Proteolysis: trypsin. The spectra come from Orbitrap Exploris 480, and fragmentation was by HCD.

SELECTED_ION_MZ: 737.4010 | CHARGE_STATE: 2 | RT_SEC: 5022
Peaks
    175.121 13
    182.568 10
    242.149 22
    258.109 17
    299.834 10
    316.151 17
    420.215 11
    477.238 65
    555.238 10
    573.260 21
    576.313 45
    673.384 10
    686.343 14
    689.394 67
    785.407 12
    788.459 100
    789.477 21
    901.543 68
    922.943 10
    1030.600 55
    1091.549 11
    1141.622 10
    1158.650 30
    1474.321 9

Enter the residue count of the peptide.
14 amino acid residues.

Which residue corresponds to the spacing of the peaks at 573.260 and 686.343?
The spacing of 113.083 matches leucine or isoleucine (L/I), whose residue mass is 113.084.

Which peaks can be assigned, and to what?
  175.121 y1
  420.215 y4
  477.238 y5
  576.313 y6
  689.394 y7
  788.459 y8
  901.543 y9
  1030.600 y10
  1158.650 y11
  316.151 b3
  573.260 b5
  686.343 b6
  785.407 b7
  1141.622 y11-17
  555.238 b5-18
  242.149 int. IQ
  258.109 int. QE

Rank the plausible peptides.
SDIQEIVLVGGSTR - 99%

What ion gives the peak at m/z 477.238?
The signal at m/z 477.238 is annotated y5: the last 5 residues (GGSTR), charge 1+.

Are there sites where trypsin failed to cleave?
No site was missed.

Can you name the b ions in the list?
b3, b5, b6 and b7.

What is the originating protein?
HSP70-13 (RvY_14004-1, A0A1D1VV02, Ramazzottius varieornatus), residues 330 to 343 (other genes whose proteins hold it: 1).